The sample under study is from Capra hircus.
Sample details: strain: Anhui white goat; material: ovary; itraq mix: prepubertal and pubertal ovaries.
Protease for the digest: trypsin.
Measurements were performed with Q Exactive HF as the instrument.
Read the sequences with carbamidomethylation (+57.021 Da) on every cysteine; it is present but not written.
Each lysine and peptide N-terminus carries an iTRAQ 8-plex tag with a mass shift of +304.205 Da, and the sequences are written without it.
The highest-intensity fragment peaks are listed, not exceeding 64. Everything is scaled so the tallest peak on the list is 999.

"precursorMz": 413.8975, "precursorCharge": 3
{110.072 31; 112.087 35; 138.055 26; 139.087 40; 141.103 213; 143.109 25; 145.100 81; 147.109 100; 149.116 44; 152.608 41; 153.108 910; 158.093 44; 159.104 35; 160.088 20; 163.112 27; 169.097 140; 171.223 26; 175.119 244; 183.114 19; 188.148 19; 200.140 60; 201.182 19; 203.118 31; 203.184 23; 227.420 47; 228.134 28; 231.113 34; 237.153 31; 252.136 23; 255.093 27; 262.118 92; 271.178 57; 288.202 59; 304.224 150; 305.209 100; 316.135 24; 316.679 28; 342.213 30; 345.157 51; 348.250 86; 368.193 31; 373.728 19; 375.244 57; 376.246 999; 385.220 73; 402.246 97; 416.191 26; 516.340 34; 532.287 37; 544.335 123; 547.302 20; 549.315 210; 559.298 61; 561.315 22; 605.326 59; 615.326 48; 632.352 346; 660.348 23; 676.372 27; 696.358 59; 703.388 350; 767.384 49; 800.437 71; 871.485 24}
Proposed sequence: APAM[Oxidation]FNIR (confidence 99%)
Formula: C48[13C]7H90N15[15N]O14S
Theoretical neutral mass: 1238.6748 Da
Precursor error: -3.4 ppm
Share of listed intensity explained: 50%
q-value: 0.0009
Observed mass: 1238.671 Da
Order not shown by the fragments: none
Explained peaks: 112.09 immonium R-NH3 | 158.09 y1-NH3 | 175.12 y1 | 271.18 y2-NH3 | 288.20 y2 | 316.14 PAM[Oxidation] internal | 348.25 a1 | 376.25 b1 | 385.22 y3-NH3 | 402.25 y3 | 516.34 a3 | 532.29 y4-NH3 | 544.34 b3 | 549.32 y4 | 632.35 y5-CH4SO | 696.36 y5 | 703.39 y6-CH4SO | 767.38 y6 | 800.44 y7-CH4SO